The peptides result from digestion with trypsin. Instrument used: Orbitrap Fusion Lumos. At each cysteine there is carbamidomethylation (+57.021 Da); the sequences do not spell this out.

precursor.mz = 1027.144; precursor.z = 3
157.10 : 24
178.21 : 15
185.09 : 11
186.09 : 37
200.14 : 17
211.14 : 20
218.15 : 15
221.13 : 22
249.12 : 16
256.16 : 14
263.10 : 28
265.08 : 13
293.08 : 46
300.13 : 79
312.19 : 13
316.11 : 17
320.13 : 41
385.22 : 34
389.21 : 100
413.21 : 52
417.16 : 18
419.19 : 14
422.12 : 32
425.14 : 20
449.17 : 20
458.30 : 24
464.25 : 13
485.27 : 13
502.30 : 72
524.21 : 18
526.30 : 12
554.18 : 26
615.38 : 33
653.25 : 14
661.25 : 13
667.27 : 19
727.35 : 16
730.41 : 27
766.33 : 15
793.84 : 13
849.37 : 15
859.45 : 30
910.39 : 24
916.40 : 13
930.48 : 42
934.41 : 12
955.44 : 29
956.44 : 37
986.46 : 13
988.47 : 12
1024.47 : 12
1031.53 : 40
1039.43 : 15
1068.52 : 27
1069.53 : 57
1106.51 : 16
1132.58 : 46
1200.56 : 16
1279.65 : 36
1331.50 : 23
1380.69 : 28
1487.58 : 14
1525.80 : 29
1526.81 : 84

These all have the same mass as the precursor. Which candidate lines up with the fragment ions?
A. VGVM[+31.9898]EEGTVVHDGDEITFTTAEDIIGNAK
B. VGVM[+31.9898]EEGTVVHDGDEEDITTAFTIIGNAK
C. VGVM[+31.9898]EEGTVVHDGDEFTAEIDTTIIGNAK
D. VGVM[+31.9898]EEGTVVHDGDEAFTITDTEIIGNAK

Option: A; peptide: VGVM[+31.9898]EEGTVVHDGDEITFTTAEDIIGNAK. Series b and y, matched ions: 17 for A, 10 for B, 10 for C and 10 for D.

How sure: 90%
What each peak is:
y4 389.21
y5 502.30
y11 1132.58
y9 930.48
GVM[+31.9898] internal 320.13
y10 1031.53
y12 1279.65
y6 615.38
M[+31.9898]EE internal 422.12
y8 859.45
y18 2+ 955.44
y13 1380.69
y7 730.41
b2 157.10
GVM[+31.9898]E internal 449.17
HDGD internal 425.14
EEGT internal 417.16
EEG internal 316.11
y2-H2O 200.14
y2 218.15
b4 419.19
b3 256.16
b9-H2O 916.40
b15 2+ 793.84
y5-NH3 485.27
b9 934.41